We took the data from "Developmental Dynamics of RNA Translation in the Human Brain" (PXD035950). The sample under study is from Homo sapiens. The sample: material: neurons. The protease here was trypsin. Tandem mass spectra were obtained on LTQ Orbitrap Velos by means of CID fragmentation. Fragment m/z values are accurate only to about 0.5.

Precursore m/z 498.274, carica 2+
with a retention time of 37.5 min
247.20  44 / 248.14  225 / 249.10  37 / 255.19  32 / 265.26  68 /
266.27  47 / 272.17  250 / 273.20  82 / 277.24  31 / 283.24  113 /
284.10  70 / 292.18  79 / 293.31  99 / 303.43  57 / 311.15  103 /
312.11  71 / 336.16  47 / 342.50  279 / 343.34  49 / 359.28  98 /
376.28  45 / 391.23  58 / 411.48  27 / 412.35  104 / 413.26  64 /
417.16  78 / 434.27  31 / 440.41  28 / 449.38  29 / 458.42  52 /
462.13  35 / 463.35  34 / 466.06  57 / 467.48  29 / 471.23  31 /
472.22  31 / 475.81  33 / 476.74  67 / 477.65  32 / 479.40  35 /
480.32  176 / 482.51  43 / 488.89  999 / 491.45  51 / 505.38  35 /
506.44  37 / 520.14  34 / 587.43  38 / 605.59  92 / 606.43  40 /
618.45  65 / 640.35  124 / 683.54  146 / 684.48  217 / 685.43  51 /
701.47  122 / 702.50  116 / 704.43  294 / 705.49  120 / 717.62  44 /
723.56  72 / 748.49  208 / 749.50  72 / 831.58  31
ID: YKVELDTK
Confidence in the match: fairly high
Mods: none; Monoisotopic mass: 994.5335 Da; Matched intensity: 35%; Precursor neutral mass: 994.533 Da; Termini: one end was not made by the enzyme; Stretches of unproven order: Y1-K2, E4-D6, T7-K8
Marked peaks:
247.20  44 = ? / 248.14  225 = y2+ / 249.10  37 = ? / 255.19  32 = ? / 265.26  68 = ? /
266.27  47 = ? / 272.17  250 = ? / 273.20  82 = ? / 277.24  31 = ? / 283.24  113 = ? /
284.10  70 = ? / 292.18  79 = b2+ / 293.31  99 = ? / 303.43  57 = ? / 311.15  103 = ? /
312.11  71 = ? / 336.16  47 = ? / 342.50  279 = ? / 343.34  49 = ? / 359.28  98 = ? /
376.28  45 = ? / 391.23  58 = b3+ / 411.48  27 = ? / 412.35  104 = ? / 413.26  64 = ? /
417.16  78 = ? / 434.27  31 = ? / 440.41  28 = ? / 449.38  29 = ? / 458.42  52 = ? /
462.13  35 = ? / 463.35  34 = ? / 466.06  57 = ? / 467.48  29 = ? / 471.23  31 = ? /
472.22  31 = ? / 475.81  33 = ? / 476.74  67 = ? / 477.65  32 = ? / 479.40  35 = ? /
480.32  176 = ? / 482.51  43 = ? / 488.89  999 = p-H2O++ / 491.45  51 = ? / 505.38  35 = ? /
506.44  37 = ? / 520.14  34 = ? / 587.43  38 = y5-H2O+ / 605.59  92 = ? / 606.43  40 = ? /
618.45  65 = ? / 640.35  124 = ? / 683.54  146 = ? / 684.48  217 = ? / 685.43  51 = ? /
701.47  122 = ? / 702.50  116 = ? / 704.43  294 = y6+ / 705.49  120 = y6+ iso1 / 717.62  44 = ? /
723.56  72 = ? / 748.49  208 = b6+ / 749.50  72 = b6+ iso1 / 831.58  31 = ?